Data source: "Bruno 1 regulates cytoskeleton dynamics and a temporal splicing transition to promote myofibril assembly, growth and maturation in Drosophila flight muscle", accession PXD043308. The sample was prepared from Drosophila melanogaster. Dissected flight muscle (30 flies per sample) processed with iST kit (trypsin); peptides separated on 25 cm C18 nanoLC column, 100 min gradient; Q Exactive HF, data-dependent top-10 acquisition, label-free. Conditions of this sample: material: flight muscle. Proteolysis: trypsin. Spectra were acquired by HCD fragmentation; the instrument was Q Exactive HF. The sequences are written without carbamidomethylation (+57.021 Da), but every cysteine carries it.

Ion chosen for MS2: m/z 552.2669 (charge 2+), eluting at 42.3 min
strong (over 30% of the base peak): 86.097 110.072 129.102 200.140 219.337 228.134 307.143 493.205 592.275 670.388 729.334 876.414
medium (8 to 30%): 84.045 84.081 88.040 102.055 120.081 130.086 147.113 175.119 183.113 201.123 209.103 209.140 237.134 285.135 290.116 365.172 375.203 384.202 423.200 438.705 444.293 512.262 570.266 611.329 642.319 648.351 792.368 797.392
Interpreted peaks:
m/z 84.081: Imm-K-NH3
m/z 86.097: Imm-L/I
m/z 88.040: Imm-D
m/z 110.072: Imm-H
m/z 120.081: Imm-F
m/z 129.102: y1-H2O+
m/z 130.086: y1-NH3+
m/z 147.113: y1+
m/z 200.140: a2+
m/z 209.140: HV-CO internal
m/z 228.134: b2+
m/z 237.134: HV internal
m/z 285.135: FH internal
m/z 290.116: y2-NH3+
m/z 307.143: y2+
m/z 365.172: y6++
m/z 375.203: b3+
m/z 384.202: FHV internal
m/z 423.200: HVAD internal
m/z 438.705: y7++
m/z 493.205: y4+
m/z 512.262: b4+
m/z 592.275: y5+
m/z 611.329: b5+
m/z 729.334: y6+
m/z 797.392: b7+
Likeliest peptide: NLFHVADCK 0.99
PTMs: only the fixed ones; Chemical formula: C48H74N14O14S; Monoisotopic mass: 1102.5230 Da; Share of listed intensity explained: 75%; Bond coverage: 6 of 8; Protein: Eukaryotic translation initiation factor 3 subunit B (eIF3b, Q0E940); Protein positions: 380-388; Precursor neutral mass: 1102.519 Da